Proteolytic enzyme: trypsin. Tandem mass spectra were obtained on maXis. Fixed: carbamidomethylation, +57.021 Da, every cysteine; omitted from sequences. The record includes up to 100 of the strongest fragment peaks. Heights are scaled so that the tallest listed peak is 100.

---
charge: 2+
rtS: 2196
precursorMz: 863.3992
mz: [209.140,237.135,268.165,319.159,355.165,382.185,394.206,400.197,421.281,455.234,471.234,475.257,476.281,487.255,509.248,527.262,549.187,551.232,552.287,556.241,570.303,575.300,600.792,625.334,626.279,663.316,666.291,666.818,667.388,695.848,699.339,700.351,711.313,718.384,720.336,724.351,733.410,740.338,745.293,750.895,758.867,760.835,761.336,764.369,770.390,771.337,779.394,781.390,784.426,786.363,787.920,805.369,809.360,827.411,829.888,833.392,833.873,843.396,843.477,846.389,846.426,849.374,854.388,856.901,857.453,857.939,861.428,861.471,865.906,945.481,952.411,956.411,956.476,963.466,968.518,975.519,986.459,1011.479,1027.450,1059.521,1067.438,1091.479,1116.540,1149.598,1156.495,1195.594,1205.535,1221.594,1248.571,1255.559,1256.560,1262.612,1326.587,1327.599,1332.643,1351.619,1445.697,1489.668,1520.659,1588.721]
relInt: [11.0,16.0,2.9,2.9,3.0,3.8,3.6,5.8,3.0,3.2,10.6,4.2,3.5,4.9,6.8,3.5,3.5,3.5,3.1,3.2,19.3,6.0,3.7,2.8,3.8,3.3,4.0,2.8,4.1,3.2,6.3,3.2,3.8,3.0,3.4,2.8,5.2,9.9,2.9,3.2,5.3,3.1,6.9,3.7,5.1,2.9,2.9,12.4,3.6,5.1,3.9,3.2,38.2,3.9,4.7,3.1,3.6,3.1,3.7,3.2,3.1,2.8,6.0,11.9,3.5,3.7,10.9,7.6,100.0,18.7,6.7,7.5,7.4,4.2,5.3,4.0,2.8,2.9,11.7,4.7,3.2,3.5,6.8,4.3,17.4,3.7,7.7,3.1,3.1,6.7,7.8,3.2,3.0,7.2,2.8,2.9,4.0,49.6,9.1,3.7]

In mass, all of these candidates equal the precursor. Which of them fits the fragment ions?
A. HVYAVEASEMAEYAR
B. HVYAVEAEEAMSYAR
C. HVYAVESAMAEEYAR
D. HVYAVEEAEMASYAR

It's A: HVYAVEASEMAEYAR.

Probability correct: 0.99
Peak labels: 209.140 = a2, 237.135 = b2, 382.185 = b3-H2O, 400.197 = b3, 471.234 = b4, 552.287 = b5-H2O, 570.303 = b5, 699.339 = b6, 740.338 = y6, 770.390 = b7, 786.363 = y14-NH3(2+), 854.388 = precursor-H2O(2+), 956.411 = y8, 986.459 = b9, 1027.450 = y9, 1156.495 = y10, 1255.559 = y11, 1256.560 = y11 isotope, 1326.587 = y12, 1489.668 = y13, 1588.721 = y14